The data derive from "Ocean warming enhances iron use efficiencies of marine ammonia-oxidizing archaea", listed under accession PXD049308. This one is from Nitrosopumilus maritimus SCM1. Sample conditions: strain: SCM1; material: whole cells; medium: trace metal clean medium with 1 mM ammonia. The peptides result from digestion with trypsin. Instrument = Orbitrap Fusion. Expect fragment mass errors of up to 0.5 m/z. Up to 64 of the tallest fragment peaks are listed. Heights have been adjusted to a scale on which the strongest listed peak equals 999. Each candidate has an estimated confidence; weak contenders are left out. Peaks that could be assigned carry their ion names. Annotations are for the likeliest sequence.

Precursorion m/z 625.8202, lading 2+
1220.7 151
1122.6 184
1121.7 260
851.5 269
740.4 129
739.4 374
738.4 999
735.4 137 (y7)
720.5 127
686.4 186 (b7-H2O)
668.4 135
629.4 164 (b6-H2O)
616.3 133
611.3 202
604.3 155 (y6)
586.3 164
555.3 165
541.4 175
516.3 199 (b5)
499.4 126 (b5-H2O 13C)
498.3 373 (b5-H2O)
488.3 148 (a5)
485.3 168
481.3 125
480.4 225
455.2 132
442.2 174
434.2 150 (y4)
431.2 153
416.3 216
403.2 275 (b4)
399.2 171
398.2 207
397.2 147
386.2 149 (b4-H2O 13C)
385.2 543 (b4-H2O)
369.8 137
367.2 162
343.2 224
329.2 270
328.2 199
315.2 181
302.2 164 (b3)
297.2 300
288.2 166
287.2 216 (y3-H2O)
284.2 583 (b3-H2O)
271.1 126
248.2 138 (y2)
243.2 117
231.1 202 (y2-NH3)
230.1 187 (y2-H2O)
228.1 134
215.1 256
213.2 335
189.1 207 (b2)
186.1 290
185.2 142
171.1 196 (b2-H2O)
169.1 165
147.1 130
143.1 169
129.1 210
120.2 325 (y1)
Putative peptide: STLTLMGIEGQT
Certainty: confident
Not ruled out: none
Formula: C52H91N13O20S
Theoretical neutral mass: 1249.6224 Da
Precursor mass error: +2.8 ppm
Intensity explained: 35%
Cleavages seen: 8 of 11
Protein match: Transcriptional regulator, AsnC family (Nmar_1485, A9A4S7)
Taxon: Nitrosopumilus maritimus
Observed mass: 1249.626 Da